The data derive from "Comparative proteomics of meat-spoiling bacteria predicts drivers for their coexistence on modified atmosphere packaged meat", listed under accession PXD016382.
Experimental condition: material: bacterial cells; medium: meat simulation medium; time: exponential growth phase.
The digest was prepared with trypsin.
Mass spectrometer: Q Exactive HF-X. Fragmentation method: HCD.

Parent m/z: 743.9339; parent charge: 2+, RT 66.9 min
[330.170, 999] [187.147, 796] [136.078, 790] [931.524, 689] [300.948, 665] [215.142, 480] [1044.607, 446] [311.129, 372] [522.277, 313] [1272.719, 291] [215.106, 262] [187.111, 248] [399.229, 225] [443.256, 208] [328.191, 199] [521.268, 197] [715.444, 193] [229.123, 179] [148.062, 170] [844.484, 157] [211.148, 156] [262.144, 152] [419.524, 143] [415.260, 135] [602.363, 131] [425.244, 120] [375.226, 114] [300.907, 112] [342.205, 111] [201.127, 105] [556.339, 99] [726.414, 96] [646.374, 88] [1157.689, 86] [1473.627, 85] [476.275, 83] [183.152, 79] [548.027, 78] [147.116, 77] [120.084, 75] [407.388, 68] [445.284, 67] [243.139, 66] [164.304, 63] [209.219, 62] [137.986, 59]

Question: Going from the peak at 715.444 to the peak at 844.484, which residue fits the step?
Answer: A difference of 129.040 is observed; it matches glutamate (E), residue mass 129.043.

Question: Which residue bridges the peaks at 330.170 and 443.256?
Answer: Here the gap is 113.086, a match for leucine or isoleucine (L/I) with its residue mass of 113.084.

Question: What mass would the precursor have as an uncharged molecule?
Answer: 1485.853 Da [(m/z − 1.00728) × 2].

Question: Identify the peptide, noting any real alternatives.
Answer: TLDLLSELNILDK
Confidence: 99%
Not ruled out: none

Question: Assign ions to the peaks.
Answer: b3 at 330.170; a2 at 187.147; y8 at 931.524; b2 at 215.142; y9 at 1044.607; y11 at 1272.719; b4 at 443.256; y6 at 715.444; internal-LD at 229.123; y7 at 844.484; y2 at 262.144; a4 at 415.260; y5 at 602.363; b4-H2O at 425.244; y3 at 375.226; internal-LDL at 342.205; internal-LS at 201.127; b5 at 556.339; y10 at 1157.689; y1 at 147.116; internal-EL at 243.139

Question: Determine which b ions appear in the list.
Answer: b2, b3, b4 and b5.

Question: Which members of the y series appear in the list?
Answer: y1, y2, y3, y5, y6, y7, y8, y9, y10 and y11.